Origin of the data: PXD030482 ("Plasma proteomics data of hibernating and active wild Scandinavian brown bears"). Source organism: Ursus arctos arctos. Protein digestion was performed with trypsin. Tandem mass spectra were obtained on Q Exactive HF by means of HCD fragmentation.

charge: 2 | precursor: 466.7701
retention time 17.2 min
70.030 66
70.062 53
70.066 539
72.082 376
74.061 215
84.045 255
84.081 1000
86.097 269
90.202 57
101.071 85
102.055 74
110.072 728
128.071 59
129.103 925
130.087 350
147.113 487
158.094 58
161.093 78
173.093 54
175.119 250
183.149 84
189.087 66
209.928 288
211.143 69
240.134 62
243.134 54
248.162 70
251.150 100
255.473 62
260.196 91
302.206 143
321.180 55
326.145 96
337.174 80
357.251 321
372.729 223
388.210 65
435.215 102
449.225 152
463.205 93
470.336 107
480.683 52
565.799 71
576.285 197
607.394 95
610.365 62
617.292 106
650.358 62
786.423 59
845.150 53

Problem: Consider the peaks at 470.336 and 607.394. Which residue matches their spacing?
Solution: The two peaks differ by 137.058; this matches histidine (H), residue mass 137.059.

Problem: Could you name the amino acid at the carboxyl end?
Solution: K (lysine).

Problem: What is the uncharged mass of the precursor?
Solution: The m/z less the proton mass (1.00728), all multiplied by 2, is 931.526 Da.

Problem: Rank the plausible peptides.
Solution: TSHHLPLK
ID confidence: confident, 99%

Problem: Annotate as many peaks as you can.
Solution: {"147.113": "y(1)", "260.196": "y(2)", "357.251": "y(3)", "470.336": "y(4)", "607.394": "y(5)", "372.729": "y(6)²⁺", "189.087": "b(2)", "326.145": "b(3)", "463.205": "b(4)", "576.285": "b(5)", "337.174": "b(6)²⁺", "786.423": "b(7)", "129.103": "y(1)-H2O", "130.087": "y(1)-NH3", "74.061": "a(1)", "161.093": "a(2)", "183.149": "int LP-CO", "211.143": "int LP", "251.150": "int HL", "388.210": "int HHL", "70.066": "imm(P)", "84.081": "imm(K-NH3)", "86.097": "imm(L/I)", "110.072": "imm(H)"}

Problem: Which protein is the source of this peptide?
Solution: Apolipoprotein B (APOB, A0A452SJS0, Ursus americanus), residues 1939 to 1946 (shared; other genes: 1).

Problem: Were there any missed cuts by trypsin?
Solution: No, none.

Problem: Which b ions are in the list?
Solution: b2, b3, b4, b5, b6 and b7.

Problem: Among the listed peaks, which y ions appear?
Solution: y1, y2, y3, y4, y5 and y6.